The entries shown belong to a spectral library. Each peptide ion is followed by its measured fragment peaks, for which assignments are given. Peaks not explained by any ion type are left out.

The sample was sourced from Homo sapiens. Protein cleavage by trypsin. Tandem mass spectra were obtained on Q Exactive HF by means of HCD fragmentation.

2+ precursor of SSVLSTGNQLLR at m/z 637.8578
mass=101.071;height=18 <immonium Q>
mass=175.072;height=15 <b2>
mass=175.119;height=54 <y1>
mass=256.129;height=80 <b3-H2O>
mass=274.141;height=37 <b3>
mass=288.203;height=16 <y2>
mass=700.410;height=30 <y6>
mass=801.458;height=34 <y7>
mass=888.489;height=100 <y8>
mass=1001.574;height=56 <y9>
P(correct): 0.99

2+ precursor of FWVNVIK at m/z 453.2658
mass=120.081;height=100 <immonium F>
mass=129.102;height=11 <y1-H2O>
mass=130.086;height=8 <y1-NH3>
mass=147.113;height=13 <y1>
mass=159.091;height=17 <immonium W>
mass=186.124;height=3 <int VN-CO>
mass=214.118;height=22 <int VN>
mass=258.159;height=2 <int WV-CO>
mass=260.196;height=13 <y2>
mass=286.154;height=3 <int WV>
mass=306.160;height=25 <a2>
mass=313.187;height=23 <int VNV>
mass=334.154;height=12 <b2>
mass=359.267;height=5 <y3>
mass=371.217;height=3 <y6-NH3²⁺>
mass=400.197;height=7 <int WVN>
mass=426.270;height=3 <int VNVI>
mass=473.308;height=11 <y4>
mass=499.266;height=4 <int WVNV>
mass=572.376;height=42 <y5>
mass=758.454;height=16 <y6>
P(correct): 0.99

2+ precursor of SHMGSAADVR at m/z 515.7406
mass=110.072;height=69 <immonium H>
mass=112.087;height=10 <immonium R-NH3>
mass=158.092;height=16 <y1-NH3>
mass=175.119;height=72 <y1>
mass=197.103;height=17 <a2>
mass=212.103;height=10 <int SAA-H2O>
mass=225.098;height=100 <b2>
mass=230.113;height=12 <int SAA>
mass=274.187;height=85 <y2>
mass=356.138;height=19 <b3>
mass=472.224;height=9 <y9²⁺>
mass=618.322;height=29 <y6>
mass=675.343;height=40 <y7>
mass=806.384;height=62 <y8>
P(correct): 0.99